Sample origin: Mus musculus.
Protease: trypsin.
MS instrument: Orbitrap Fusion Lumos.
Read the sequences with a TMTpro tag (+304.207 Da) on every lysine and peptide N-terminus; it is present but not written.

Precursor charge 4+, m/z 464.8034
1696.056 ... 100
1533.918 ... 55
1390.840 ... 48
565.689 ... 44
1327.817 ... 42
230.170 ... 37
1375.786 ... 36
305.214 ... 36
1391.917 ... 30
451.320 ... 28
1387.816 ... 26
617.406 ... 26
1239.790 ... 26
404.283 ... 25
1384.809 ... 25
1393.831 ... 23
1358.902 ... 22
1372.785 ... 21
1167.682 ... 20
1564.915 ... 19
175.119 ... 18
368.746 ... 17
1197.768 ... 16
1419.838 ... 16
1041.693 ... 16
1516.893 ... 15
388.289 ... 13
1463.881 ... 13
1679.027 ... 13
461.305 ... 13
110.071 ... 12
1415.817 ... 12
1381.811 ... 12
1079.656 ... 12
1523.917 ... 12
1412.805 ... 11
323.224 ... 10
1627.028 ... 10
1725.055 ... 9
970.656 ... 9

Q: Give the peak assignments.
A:
m/z 451.320: y1
m/z 970.656: y3
m/z 1041.693: y4
m/z 1239.790: y6
m/z 404.283: b1
m/z 461.305: b2
m/z 617.406: b3
m/z 305.214: whole tag

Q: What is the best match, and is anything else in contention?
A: VGRPTASKK
ID confidence: 99%
Runners-up: none in contention

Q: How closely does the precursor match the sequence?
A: Calculated m/z: 464.8029; error: +1.1 ppm.

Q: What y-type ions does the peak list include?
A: y1, y3, y4 and y6.